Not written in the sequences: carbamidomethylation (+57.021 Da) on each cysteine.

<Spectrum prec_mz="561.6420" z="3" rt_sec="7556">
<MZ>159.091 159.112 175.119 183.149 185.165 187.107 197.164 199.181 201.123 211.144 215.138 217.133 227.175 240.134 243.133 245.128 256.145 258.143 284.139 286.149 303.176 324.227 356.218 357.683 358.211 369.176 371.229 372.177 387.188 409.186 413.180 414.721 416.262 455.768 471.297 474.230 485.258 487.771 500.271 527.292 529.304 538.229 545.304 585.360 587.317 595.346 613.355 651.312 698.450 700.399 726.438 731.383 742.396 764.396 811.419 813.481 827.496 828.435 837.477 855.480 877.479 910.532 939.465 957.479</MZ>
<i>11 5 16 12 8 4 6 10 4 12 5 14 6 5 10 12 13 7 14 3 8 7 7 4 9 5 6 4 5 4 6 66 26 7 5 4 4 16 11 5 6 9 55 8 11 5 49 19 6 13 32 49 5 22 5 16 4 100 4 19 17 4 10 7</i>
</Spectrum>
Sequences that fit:
1) KEELLLEPWELQR | 0.99
Formula: C77H123N19O23
Error: +0.1 ppm
Source protein: Transcription termination factor Rho (rho, O67031)
Residues: 385-397
Taxon: Aquifex aeolicus
Residues whose order the peaks leave open: K1-E2
What each peak is: immonium W at 159.091; y1+ at 175.119; LL-CO internal at 199.181; EL-CO internal at 215.138; LL internal at 227.175; b2-H2O+ at 240.134; EL internal at 243.133; PW-CO internal at 256.145; b2+ at 258.143; PW internal at 284.139; y2-NH3+ at 286.149; y2+ at 303.176; ELL internal at 356.218; y5-NH3++ at 357.683; b3-H2O+ at 369.176; EEL internal at 372.177; b3+ at 387.188; EPW internal at 413.180; y6++ at 414.721; y3+ at 416.262; EELL internal at 485.258; b4+ at 500.271; y4-H2O+ at 527.292; y4+ at 545.304; a5+ at 585.360; b5-H2O+ at 595.346; b5+ at 613.355; b6+ at 726.438; y5+ at 731.383; y6+ at 828.435; b7-H2O+ at 837.477; b7+ at 855.480; y7-H2O+ at 939.465; y7+ at 957.479

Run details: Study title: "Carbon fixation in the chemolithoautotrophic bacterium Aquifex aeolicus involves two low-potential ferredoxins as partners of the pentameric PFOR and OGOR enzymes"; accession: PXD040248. Origin (species): Aquifex aeolicus. Sample details: strain: VF5; material: cells; medium: SME mineral medium with thiosulfate under H2/CO2; time: late exponential phase; extract: total protein extract (5% SDS), S-Trap digestion. For digestion, trypsin was used. Measured on Q Exactive (HCD).